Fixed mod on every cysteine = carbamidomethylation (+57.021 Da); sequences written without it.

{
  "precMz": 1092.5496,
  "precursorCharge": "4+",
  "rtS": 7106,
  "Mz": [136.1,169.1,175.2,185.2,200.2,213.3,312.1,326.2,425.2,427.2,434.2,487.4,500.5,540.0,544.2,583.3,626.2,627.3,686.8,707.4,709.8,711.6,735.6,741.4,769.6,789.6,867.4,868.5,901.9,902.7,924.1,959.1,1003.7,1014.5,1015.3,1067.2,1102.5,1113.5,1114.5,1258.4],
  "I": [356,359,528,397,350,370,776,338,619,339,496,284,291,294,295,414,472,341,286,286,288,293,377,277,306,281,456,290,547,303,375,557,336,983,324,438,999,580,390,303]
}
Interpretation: RPLTDIVGVYNPHDPQLTDALAQVTDPVDIVFCCLGTTR
P(correct): 0.90
Mods: only the fixed ones; Elemental formula: C191H304N52O61S2; Calculated monoisotopic mass: 4366.1726 Da; Error: -0.8 ppm; Matched intensity: 47%; Stretches of unproven order: R1-D5, I6-D14, P15-Q16, L17-D19, L21-Q23, V24-D26, P27-I30, C34-L35, G36-T38
Annotation: {"175.2": "y1+", "434.2": "y4+", "707.4": "y6+", "867.4": "y7+", "1014.5": "y8+", "1113.5": "y9+", "769.6": "y13++", "583.3": "b5+", "789.6": "b14++", "901.9": "b16++", "711.6": "b19+++", "1102.5": "b20++", "1258.4": "b23++", "136.1": "imm. Y", "868.5": "y7+ M+1", "1015.3": "y8+ M+1", "1114.5": "y9+ M+1"}

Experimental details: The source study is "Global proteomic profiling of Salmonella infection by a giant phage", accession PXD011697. This one is from Salmonella phage SPN3US. Experimental condition: material: cells; medium: M9CA medium with glucose. Digestion was done with trypsin. The experiment used Orbitrap Fusion Lumos as its mass spectrometer. Fragment masses are of low resolution, good to about 0.5 m/z.